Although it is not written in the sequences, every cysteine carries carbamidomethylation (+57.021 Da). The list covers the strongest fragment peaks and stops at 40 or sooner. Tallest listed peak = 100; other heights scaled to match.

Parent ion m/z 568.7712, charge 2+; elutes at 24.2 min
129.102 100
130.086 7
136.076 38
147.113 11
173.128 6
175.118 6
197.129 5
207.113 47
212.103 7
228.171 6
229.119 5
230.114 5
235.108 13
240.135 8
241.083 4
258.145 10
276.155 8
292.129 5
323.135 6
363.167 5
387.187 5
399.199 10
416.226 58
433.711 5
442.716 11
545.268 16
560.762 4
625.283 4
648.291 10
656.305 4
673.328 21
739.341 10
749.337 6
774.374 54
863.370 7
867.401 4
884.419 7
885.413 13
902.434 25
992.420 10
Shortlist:
1. AYQTQEPGSR (prob. 99%)
PTMs: none; Chemical formula: C47H73N15O18; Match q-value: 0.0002; Protein match: DNA/RNA non-specific endonuclease domain-containing protein (A0A8R1WHH6); Protein's organism: Bombyx mori; Precursor neutral mass: 1135.528 Da
Labelled peaks: {"136.076": "imm(Y)", "175.118": "y1", "207.113": "a2", "212.103": "int. QT-H2O", "230.114": "int. QT", "235.108": "b2", "292.129": "int. YQ", "363.167": "b3", "399.199": "y4-NH3", "416.226": "y4", "442.716": "y8-H2O^2", "545.268": "y5", "656.305": "y6-NH3", "673.328": "y6", "774.374": "y7", "884.419": "y8-H2O", "885.413": "y8-NH3", "902.434": "y8"}

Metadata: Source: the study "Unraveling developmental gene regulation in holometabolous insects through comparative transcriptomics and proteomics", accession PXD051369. The sample under study is from Bombyx mori. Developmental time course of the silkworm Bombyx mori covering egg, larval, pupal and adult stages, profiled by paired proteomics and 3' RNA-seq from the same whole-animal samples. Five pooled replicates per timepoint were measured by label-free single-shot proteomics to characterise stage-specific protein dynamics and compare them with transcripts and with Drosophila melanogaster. Recorded for this sample: material: whole animal; time: egg, freshly laid (white); stage: egg. Peptides were generated by digestion with trypsin. Note that the data were acquired on Orbitrap Exploris 480 with HCD fragmentation.